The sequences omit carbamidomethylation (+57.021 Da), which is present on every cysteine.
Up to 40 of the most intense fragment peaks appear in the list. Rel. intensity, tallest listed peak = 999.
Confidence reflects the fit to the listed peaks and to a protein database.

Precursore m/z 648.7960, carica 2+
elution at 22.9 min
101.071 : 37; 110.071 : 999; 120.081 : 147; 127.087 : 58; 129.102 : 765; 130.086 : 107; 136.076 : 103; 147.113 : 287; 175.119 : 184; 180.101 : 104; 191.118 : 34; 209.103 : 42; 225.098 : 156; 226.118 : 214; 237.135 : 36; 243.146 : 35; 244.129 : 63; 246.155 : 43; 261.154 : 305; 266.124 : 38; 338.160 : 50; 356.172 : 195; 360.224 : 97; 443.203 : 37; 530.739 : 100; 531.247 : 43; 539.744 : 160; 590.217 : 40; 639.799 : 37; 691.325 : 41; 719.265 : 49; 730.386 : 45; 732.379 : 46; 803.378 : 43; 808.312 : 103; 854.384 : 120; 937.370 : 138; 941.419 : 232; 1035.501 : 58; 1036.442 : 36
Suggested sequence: FAHSYSDEVNK
P(correct): 99%
Modified residues: none | Chemical formula: C57H81N15O20 | Theoretical neutral mass: 1295.5782 Da | Bond coverage: 7 of 10 | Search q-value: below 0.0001 | Protein match: Protein disulfide-isomerase (DPMN_114495, A0A9D4QRL5) | Observed mass: 1295.577 Da
Peaks accounted for:
147.113 y1
261.154 y2
360.224 y3
691.325 y6
854.384 y7
941.419 y8
539.744 y9^2
356.172 b3
443.203 b4
937.370 b8
1036.442 b9
129.102 y1-H2O
130.086 y1-NH3
243.146 y2-H2O
244.129 y2-NH3
530.739 y9-H2O^2
338.160 b3-H2O
191.118 a2
209.103 internal-AH
225.098 internal-HS
110.071 imm. H
120.081 imm. F
136.076 imm. Y

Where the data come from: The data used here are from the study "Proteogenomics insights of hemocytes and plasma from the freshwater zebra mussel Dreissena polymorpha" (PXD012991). Sample species: Dreissena polymorpha. Proteins run briefly into SDS-PAGE, excised as a single band, trypsin digested; peptides analysed by LC-MS/MS on a Q Exactive HF. The digest was prepared with trypsin.